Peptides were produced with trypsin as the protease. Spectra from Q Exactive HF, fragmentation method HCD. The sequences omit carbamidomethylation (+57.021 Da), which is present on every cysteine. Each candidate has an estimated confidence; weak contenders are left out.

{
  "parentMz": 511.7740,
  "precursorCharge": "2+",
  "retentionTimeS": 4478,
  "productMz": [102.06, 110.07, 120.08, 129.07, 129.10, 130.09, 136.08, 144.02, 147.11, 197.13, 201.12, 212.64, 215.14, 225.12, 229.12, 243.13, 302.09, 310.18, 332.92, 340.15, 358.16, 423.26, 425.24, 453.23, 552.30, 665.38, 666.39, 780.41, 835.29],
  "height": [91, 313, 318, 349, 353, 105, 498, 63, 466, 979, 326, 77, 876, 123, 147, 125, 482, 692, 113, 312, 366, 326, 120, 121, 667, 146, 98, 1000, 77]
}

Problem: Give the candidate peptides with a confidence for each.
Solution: EIDLEIYK
Probability correct: 0.99

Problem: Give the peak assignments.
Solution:
y6 780.41
a2 215.14
y2 310.18
y4 552.30
Imm-Y 136.08
y1 147.11
b3 358.16
y1-H2O 129.10
internal ID-CO 201.12
y3 423.26
b3-H2O 340.15
internal ID 229.12
b2 243.13
b2-H2O 225.12
b4-H2O 453.23
y1-NH3 130.09
a1 102.06